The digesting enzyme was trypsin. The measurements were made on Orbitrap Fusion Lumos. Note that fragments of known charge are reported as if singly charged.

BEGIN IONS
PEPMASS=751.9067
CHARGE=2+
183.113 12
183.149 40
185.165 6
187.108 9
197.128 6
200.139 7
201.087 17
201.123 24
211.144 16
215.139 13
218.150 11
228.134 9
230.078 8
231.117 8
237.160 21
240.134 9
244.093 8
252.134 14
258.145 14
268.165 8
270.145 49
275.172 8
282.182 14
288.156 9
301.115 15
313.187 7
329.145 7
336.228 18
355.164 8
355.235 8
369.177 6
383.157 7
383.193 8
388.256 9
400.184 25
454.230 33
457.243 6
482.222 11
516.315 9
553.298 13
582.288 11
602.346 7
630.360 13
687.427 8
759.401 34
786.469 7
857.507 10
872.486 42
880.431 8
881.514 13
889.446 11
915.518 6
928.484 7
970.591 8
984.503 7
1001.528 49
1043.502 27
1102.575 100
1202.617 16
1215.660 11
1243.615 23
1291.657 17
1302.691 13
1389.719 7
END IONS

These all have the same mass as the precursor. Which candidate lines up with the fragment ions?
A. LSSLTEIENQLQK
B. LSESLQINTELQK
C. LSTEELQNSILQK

Answer: A
b and y ions that find a matching peak: 13 for A, 5 for B and 5 for C.

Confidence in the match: 99%
Peak annotations: y9 (1102.575), y8 (1001.528), b3-H2O (270.145), y7 (872.486), y6 (759.401), b2 (201.123), y2-NH3 (258.145), y5 (630.360), y11 (1302.691), internal LT (215.139), b2-H2O (183.113), y10 (1215.660), y3 (388.256), y4 (516.315), b3 (288.156), y2 (275.172), internal EN (244.093), y8-NH3 (984.503), y12 (1389.719), internal LT-H2O (197.128)